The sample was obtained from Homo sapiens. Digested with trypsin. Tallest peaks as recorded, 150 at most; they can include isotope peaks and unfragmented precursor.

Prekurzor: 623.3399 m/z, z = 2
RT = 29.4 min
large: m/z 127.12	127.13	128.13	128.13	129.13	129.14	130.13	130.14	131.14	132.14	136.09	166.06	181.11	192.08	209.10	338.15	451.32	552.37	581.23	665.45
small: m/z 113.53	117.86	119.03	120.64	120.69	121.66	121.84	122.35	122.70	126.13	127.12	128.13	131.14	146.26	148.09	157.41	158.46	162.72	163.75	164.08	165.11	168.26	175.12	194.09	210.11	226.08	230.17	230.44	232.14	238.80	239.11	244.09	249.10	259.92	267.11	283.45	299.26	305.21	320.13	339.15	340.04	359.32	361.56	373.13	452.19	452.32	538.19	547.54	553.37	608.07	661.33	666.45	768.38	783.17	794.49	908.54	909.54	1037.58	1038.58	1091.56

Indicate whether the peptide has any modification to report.
Yes, report a TMTpro tag on K8.

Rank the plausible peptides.
AHENEITK[TMTpro]
Estimated confidence: 0.99

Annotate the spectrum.
126.13: tag reporter
127.12: tag reporter
127.12: tag reporter
127.13: tag reporter
128.13: tag reporter
128.13: tag reporter
128.13: tag reporter
129.13: tag reporter
129.14: tag reporter
130.13: tag reporter
130.14: tag reporter
131.14: tag reporter
131.14: tag reporter
132.14: tag reporter
181.11: a2
209.10: b2
210.11: b2 13C
226.08: internal EN-18
239.11: internal HE-28
244.09: internal EN
249.10: internal HE-18
267.11: internal HE
305.21: whole tag
320.13: b3-18
338.15: b3
339.15: b3 13C
373.13: internal ENE
451.32: y1
452.19: b4
452.32: y1 13C
552.37: y2
553.37: y2 13C
581.23: b5
665.45: y3
666.45: y3 13C
794.49: y4
908.54: y5
909.54: y5 13C
1037.58: y6
1038.58: y6 13C